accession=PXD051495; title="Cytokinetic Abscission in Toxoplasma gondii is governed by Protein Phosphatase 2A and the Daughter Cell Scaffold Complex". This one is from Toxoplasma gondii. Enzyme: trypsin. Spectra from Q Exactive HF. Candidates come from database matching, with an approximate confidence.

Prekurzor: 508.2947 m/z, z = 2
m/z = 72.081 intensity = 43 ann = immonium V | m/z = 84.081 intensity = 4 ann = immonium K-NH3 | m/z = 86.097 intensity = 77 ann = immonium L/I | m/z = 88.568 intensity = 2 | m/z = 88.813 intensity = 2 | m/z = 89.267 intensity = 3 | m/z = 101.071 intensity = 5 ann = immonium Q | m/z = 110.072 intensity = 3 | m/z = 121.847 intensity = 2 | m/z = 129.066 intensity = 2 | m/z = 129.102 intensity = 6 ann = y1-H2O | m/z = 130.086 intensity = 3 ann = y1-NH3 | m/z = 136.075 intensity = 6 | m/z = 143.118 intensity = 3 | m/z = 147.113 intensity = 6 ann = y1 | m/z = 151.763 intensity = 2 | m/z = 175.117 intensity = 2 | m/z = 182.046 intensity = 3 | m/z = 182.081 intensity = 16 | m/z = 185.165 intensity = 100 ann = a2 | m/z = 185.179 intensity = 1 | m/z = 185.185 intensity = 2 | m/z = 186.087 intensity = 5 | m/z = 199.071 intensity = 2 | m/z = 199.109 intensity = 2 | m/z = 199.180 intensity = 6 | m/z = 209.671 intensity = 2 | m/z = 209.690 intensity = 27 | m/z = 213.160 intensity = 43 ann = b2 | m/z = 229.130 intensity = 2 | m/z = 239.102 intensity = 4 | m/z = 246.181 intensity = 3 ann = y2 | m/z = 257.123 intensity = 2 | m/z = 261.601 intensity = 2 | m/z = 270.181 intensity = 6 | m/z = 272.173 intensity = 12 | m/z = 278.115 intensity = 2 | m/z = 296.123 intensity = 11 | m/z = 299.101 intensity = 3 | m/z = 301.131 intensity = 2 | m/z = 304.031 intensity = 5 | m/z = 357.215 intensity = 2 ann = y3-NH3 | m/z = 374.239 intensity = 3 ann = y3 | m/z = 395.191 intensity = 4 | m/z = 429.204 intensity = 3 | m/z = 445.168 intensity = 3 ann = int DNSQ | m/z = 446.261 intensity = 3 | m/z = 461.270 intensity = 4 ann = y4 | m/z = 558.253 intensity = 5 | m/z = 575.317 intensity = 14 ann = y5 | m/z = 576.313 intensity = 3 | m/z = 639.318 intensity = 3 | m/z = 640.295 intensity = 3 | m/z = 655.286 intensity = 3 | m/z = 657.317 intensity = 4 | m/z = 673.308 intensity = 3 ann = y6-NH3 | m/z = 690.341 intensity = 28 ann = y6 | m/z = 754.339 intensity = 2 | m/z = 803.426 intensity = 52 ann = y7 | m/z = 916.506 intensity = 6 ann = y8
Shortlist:
  VLLDNSQVK, 99%
Chemical formula: C44H78N12O15
Error: +3.8 ppm
Bond coverage: 8 of 8
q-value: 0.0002
Organism: Toxoplasma gondii
Neutral mass: 1014.575 Da
Residues whose order the peaks leave open: none